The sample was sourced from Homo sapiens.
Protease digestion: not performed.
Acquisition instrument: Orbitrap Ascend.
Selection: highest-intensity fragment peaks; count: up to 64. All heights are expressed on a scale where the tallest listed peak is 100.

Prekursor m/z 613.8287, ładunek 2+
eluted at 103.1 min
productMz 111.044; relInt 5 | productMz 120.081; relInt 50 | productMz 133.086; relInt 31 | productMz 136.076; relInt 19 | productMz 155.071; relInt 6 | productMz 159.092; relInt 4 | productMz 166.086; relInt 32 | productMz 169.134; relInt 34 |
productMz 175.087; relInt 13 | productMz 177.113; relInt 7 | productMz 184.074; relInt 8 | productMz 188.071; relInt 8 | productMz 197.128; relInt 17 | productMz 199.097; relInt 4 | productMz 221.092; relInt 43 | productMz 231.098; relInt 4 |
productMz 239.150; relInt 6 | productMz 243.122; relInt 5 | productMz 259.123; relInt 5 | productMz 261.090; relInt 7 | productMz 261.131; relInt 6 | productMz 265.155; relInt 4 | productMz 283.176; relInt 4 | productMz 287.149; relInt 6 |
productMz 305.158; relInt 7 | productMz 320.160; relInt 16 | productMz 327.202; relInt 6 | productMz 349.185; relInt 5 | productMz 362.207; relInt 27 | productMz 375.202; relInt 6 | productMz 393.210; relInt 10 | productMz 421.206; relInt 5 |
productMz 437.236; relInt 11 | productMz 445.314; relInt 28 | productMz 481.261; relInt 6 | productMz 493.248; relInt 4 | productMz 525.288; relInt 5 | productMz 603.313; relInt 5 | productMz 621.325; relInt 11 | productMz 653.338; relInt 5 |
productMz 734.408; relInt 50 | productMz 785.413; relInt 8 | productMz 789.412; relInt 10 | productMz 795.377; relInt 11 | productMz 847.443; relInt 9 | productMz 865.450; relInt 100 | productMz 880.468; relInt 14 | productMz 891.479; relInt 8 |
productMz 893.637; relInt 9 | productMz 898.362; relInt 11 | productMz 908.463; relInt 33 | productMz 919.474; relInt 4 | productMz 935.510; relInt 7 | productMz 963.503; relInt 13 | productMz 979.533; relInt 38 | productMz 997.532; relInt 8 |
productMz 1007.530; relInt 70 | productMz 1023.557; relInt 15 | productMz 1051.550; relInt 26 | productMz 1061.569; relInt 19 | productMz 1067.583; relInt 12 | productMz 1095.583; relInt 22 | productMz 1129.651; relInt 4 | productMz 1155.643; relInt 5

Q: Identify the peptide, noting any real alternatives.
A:
1. KYETVIMPVF (0.99)

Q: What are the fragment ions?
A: immonium F at 120.081, immonium Y at 136.076, y(1) at 166.086, y(2) at 265.155, y(3) at 362.207, a(3) at 393.210, b(3) at 421.206, y(4) at 493.248, b(5)-H2O at 603.313, b(5) at 621.325, b(6) at 734.408, b(7)-H2O at 847.443, b(7) at 865.450, b(9) at 1061.569

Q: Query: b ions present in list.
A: b3, b5, b6, b7 and b9.

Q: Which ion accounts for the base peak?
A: Assignment for m/z 865.450: b(7), i.e. the first 7 residues (KYETVIM), charge 1+.